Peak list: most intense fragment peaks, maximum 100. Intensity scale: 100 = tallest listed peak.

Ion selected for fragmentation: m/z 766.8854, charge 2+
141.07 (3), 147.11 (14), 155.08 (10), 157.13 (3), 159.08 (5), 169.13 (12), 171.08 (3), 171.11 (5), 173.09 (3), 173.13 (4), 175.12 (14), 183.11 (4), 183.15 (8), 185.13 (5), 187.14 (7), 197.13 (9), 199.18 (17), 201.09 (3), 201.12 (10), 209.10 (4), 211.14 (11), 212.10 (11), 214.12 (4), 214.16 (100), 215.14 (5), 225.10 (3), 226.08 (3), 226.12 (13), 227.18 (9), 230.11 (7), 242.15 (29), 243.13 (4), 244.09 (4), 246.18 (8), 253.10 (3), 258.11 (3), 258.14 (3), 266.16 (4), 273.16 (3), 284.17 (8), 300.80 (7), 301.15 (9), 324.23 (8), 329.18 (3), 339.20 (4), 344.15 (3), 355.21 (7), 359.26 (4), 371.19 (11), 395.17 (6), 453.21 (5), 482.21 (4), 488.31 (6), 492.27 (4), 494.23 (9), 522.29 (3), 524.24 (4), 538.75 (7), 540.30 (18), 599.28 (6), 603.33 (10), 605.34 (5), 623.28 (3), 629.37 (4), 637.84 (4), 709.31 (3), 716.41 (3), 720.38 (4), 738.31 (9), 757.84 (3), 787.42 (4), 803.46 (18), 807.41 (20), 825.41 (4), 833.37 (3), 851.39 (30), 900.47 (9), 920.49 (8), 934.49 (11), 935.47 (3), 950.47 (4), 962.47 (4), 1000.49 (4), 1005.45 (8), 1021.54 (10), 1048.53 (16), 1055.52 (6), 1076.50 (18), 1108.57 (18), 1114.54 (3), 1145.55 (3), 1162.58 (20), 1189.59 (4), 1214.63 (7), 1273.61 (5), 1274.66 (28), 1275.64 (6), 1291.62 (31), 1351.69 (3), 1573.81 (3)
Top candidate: [+57.0215]-ALENNMSLDEIVK [70%]
Measured neutral mass: 1531.756 Da
Explained peaks: {"y1": 147.11, "a2": 214.16, "b2": 242.15, "y2": 246.18, "y3": 359.26, "b3": 371.19, "y4": 488.31, "b5": 599.28, "y5": 603.33, "y6": 716.41, "y7": 803.46, "y8": 934.49, "y9": 1048.53, "y10-17": 1145.55, "y10": 1162.58, "y11-18": 1273.61, "y11": 1291.62}

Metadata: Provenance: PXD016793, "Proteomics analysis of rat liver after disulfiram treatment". Organism(s): Rattus norvegicus. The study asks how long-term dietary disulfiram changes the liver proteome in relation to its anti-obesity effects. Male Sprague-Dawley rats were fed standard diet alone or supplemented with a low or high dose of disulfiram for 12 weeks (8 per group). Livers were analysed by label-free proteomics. Experimental condition: strain: Sprague-Dawley; material: liver; treatment: none (standard diet alone); dose: 0 mg/kg body weight; medium: standard diet; time: 12 weeks. The protease here was trypsin. For these measurements the instrument was Q Exactive and fragmentation was done by HCD.